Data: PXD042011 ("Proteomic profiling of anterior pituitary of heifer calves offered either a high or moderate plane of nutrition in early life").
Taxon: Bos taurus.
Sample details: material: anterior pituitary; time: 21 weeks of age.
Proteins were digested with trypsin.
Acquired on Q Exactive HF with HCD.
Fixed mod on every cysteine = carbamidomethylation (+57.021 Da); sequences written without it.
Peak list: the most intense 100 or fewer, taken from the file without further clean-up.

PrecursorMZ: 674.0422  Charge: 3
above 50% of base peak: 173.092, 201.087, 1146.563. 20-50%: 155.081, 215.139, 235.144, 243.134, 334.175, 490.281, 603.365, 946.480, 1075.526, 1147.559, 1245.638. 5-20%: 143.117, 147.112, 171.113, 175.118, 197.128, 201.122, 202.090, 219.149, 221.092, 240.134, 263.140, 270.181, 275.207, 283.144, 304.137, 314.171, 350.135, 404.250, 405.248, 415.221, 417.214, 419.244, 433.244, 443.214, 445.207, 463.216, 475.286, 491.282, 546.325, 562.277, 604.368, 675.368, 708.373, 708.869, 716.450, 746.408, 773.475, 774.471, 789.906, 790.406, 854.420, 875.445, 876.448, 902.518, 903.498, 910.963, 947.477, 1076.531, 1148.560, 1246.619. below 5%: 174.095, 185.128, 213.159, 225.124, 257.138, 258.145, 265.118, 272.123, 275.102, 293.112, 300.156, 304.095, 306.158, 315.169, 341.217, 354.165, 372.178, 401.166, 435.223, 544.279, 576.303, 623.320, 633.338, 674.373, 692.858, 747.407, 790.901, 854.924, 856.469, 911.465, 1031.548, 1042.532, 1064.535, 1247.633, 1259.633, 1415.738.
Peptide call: VYEKLKDLEEGILALMR 99%
PTMs: none
Molecular formula: C91H154N22O27S
Calculated mass: 2019.1074 Da
Precursor error: -1.3 ppm
Bonds covered: 10 of 16
Order taken from the database: V1-Y2, E3-L8
Fragment assignments:
m/z 175.118: y_1+
m/z 235.144: a_2+
m/z 263.140: b_2+
m/z 306.158: y_2+
m/z 419.244: y_3+
m/z 490.281: y_4+
m/z 491.282: y_4+ isotope
m/z 603.365: y_5+
m/z 604.368: y_5+ isotope
m/z 716.450: y_6+
m/z 773.475: y_7+
m/z 902.518: y_8+
m/z 1031.548: y_9+
Probably co-isolated: AELEYGLVAEAEAEAAEKK, 3+, precursor 674.34. Ions: y_1+ 147.112, b_2+ 201.087, y_2+ 275.207, b_3+ 314.171, y_3+ 404.250, b_4+ 443.214, y_4+ 475.286, y_5+ 546.325, y_6+ 675.368, y_7+ 746.408, y_8+ 875.445, y_9+ 946.480, b_10+ 1075.526, b_11+ 1146.563, y_12+ 1245.638, y_14+ 1415.738